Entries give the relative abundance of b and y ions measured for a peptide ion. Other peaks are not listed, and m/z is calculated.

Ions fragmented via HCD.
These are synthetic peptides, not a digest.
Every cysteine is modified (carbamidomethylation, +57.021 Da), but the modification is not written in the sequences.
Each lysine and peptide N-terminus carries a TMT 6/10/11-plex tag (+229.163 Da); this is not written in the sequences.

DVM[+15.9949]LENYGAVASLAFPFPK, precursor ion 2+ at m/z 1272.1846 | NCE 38
345.1971   170 "b1"
376.2757   70 "y1"
444.2656   100 "b2"
473.3285   999 "y2"
591.3010   80 "b3"
620.3969   40 "y3"
704.3850   50 "b4"
717.4497   549 "y4"
833.4276   60 "b5"
864.5181   150 "y5"
935.5552   70 "y6"
947.4705   80 "b6"
1048.6393   20 "y7"
1110.5339   40 "b7"
1135.6713   30 "y8"
1167.5553   20 "b8"
1206.7084   20 "y9"
1238.5924   40 "b9"
1337.6609   30 "b10"
1408.6980   20 "b11"

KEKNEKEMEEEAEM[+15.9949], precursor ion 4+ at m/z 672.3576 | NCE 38
166.0532   829 "y1"
294.2177   20 "b1(2+)"
295.0958   60 "y2"
358.7390   30 "b2(2+)"
366.1329   20 "y3"
439.6096   20 "b5(3+)"
537.3679   20 "b3(2+)"
558.6955   30 "b6(3+)"
587.4281   30 "b1"
601.7097   140 "b7(3+)"
645.3899   120 "b8(3+)"
658.9107   50 "b5(2+)"
688.4041   220 "b9(3+)"
731.4183   539 "b10(3+)"
774.4325   999 "b11(3+)"
798.1115   390 "b12(3+)"
841.1257   190 "b13(3+)"
902.0609   20 "b7(2+)"
1032.1024   10 "b9(2+)"
1096.6238   30 "b10(2+)"
1161.1450   20 "b11(2+)"

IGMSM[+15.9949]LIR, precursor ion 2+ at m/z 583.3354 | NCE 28
175.1190   999 "y1"
288.2030   80 "y2"
343.2543   470 "b1"
400.2757   90 "b2"
401.2871   70 "y3"
531.3162   170 "b3"
618.3483   90 "b4"
635.3545   60 "y5"
765.3837   260 "b5"
766.3950   120 "y6"
823.4164   290 "y7"
878.4677   220 "b6"
991.5518   220 "b7"

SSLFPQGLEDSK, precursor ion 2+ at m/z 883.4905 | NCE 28
317.2022   100 "b1"
376.2757   120 "y1"
404.2343   150 "b2"
463.3078   579 "y2"
517.3184   440 "b3"
551.8007   70 "y8(2+)"
578.3347   130 "y3"
625.3349   70 "y9(2+)"
664.3867   999 "b4"
707.3773   90 "y4"
820.4614   50 "y5"
877.4828   170 "y6"
889.4981   100 "b6"
946.5195   40 "b7"
1005.5414   30 "y7"
1059.6036   30 "b8"
1102.5941   869 "y8"
1188.6462   50 "b9"
1249.6626   140 "y9"
1303.6731   180 "b10"
1362.7467   40 "y10"
1449.7787   30 "y11"

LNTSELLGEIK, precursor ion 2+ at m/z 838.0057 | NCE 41
343.2543   500 "b1"
376.2757   779 "y1"
457.2972   450 "b2"
489.3598   490 "y2"
558.3448   240 "b3"
559.3369   50 "y8(2+)"
618.4024   140 "y3"
645.3769   270 "b4"
675.4238   579 "y4"
774.4195   999 "b5"
788.5079   290 "y5"
887.5035   629 "b6"
901.5920   180 "y6"
1000.5876   260 "b7"
1030.6345   70 "y7"
1057.6091   180 "b8"
1117.6666   100 "y8"
1186.6517   260 "b9"
1218.7142   50 "y9"
1299.7357   50 "b10"
1332.7572   80 "y10"

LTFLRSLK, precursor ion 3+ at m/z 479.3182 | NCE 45
343.2543   509 "b1"
366.7501   30 "y4(2+)"
376.2757   709 "y1"
423.2921   30 "y5(2+)"
430.7814   130 "b5(2+)"
444.3019   999 "b2"
474.2974   40 "b6(2+)"
489.3598   300 "y2"
496.8264   30 "y6(2+)"
530.8395   20 "b7(2+)"
547.3502   190 "y7(2+)"
576.3918   539 "y3"
591.3704   649 "b3"
704.4544   200 "b4"
732.4929   10 "y4"
860.5555   10 "b5"
992.6454   10 "y6"
1093.6931   30 "y7"

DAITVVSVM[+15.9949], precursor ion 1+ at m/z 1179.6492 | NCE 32
166.0532   40 "y1"
265.1216   20 "y2"
345.1971   140 "b1"
352.1537   20 "y3"
416.2343   310 "b2"
451.2221   10 "y4"
529.3184   539 "b3"
630.3660   879 "b4"
729.4344   999 "b5"
828.5028   919 "b6"
915.5349   500 "b7"
1014.6033   90 "b8"